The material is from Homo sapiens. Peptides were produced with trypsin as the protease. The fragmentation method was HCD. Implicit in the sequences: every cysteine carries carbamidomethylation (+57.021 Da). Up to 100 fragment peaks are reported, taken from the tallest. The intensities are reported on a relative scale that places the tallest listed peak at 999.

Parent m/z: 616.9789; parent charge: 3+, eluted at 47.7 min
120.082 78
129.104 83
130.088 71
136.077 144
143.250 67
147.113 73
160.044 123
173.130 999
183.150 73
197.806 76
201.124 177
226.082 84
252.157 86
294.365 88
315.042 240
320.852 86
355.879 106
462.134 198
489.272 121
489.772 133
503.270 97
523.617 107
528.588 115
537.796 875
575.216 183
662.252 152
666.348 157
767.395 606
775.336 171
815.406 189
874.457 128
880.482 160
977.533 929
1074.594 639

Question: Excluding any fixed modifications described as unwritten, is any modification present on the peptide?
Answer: Reportable modification: yes; deamidation on N6.

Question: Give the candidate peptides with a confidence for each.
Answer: TVCGEN(+0.98)LPPLTYDQLK
Confidence: 99%

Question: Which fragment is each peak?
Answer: 147.113 [y(1)], 666.348 [y(5)], 767.395 [y(6)], 880.482 [y(7)], 977.533 [y(8)], 489.272 [y(8)++], 1074.594 [y(9)], 537.796 [y(9)++], 201.124 [b(2)], 662.252 [b(6)], 775.336 [b(7)], 129.104 [y(1)-H2O], 130.088 [y(1)-NH3], 173.130 [a(2)], 462.134 [int CGEN(+0.98)], 136.077 [imm(Y)], 489.772 [y(8)++ isotope]

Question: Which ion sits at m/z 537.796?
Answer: Identity of m/z 537.796: y(9)++ - the last 9 residues (PPLTYDQLK), charge 2+.

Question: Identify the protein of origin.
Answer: Lanosterol 14-alpha demethylase (CYP51A1, Q16850), residues 349 to 364.

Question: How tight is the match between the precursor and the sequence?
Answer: Calc. m/z 616.9731, error +9.4 ppm.